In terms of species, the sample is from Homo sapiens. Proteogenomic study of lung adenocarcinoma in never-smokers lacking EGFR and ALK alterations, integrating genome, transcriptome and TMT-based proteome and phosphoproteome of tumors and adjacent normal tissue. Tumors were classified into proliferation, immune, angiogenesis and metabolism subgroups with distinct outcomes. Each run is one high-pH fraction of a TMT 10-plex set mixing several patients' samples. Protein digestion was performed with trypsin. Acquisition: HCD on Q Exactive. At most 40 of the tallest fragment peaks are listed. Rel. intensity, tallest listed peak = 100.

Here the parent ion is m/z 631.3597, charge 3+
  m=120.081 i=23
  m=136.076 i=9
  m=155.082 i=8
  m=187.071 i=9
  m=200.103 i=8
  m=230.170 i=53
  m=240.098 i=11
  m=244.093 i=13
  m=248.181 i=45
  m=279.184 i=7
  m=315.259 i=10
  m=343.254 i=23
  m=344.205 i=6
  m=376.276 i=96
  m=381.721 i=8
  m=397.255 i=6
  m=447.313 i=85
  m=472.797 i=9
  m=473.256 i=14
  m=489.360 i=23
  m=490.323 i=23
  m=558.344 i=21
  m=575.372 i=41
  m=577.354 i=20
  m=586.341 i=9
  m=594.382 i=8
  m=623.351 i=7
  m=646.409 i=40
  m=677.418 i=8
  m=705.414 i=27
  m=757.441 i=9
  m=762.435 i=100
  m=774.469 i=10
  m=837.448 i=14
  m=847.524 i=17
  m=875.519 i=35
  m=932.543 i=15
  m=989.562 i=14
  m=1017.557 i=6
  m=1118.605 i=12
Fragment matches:
376.276,y1+ +K[+229.1629]
447.313,y2+ +A
575.372,y3+ +Q
646.409,y4+ +A
774.469,y5+ +Q
1017.557,y8+ +GGE
343.254,b1+ +[+229.1629]-L
490.323,b2+ +F
577.354,b3+ +S
705.414,b4+ +Q
762.435,b5+ +G
875.519,b6+ +I
932.543,b7+ +G
989.562,b8+ +G
1118.605,b9+ +E
558.344,y3-NH3+
757.441,y5-NH3+
315.259,a1+
677.418,a4+
847.524,a6+
187.071,internal-GE
200.103,internal-QA
244.093,internal-GGE
120.081,imm F
230.170,intact tag
Candidate peptides:
- [+229.1629]-LFSQGIGGEQAQAK[+229.1629], probability 99%
Mass error: +0.2 ppm
Share of listed intensity explained: 80%
Bonds covered: 13 of 13
Protein: Conserved oligomeric Golgi complex subunit 4 (COG4, Q9H9E3)
Residues whose order the peaks leave open: none